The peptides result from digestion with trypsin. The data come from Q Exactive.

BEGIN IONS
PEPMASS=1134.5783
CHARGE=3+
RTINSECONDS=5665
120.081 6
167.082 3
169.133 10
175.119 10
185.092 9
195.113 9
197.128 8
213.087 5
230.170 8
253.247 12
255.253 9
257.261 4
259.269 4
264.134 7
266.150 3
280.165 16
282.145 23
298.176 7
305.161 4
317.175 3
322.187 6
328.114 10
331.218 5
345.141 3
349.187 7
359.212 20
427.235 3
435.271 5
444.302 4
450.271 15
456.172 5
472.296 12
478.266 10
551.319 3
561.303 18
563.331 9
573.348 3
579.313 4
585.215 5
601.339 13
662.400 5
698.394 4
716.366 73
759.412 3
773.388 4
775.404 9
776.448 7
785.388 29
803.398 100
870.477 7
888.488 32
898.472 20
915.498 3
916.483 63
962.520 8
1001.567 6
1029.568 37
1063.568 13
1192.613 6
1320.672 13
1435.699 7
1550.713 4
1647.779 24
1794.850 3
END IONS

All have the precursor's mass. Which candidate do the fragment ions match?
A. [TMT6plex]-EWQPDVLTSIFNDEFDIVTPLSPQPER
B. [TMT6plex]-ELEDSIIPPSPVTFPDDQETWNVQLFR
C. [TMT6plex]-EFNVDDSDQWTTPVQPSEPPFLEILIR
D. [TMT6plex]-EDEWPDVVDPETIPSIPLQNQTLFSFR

Final answer: B, [TMT6plex]-ELEDSIIPPSPVTFPDDQETWNVQLFR.

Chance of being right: 99%
Fragment matches: 803.40 (b_5), 716.37 (b_4), 916.48 (b_6), 1029.57 (b_7), 888.49 (a_6), 785.39 (b_5-H2O), 1647.78 (y_13), 282.15 (int(PPS)), 898.47 (b_6-H2O), 359.21 (b_1), 280.17 (int(PVT-H2O)), 601.34 (b_3), 1320.67 (y_10), 1063.57 (y_8), 472.30 (b_2), 478.27 (int(PPSPV)), 328.11 (int(PDD)), 175.12 (y_1), 169.13 (int(PV-CO)), 775.40 (a_5), 195.11 (int(PP)), 563.33 (y_4), 185.09 (int(PS)), 230.17 (whole tag), 197.13 (int(PV)), 962.52 (y_7), 1435.70 (y_11), 264.13 (int(PPS-H2O)), 776.45 (y_6), 298.18 (int(PVT)), 120.08 (Imm-F), 1192.61 (y_9), 322.19 (y_2), 1001.57 (a_7), 662.40 (y_5), 456.17 (int(PDDQ)), 213.09 (int(PD)), 331.22 (a_1), 435.27 (y_3), 585.22 (int(PDDQE)), 444.30 (a_2), 305.16 (y_2-NH3), 579.31 (int(PPSPVT)), 1550.71 (y_12), 167.08 (int(PS-H2O)), 1794.85 (y_14), 759.41 (y_6-NH3), 573.35 (a_3)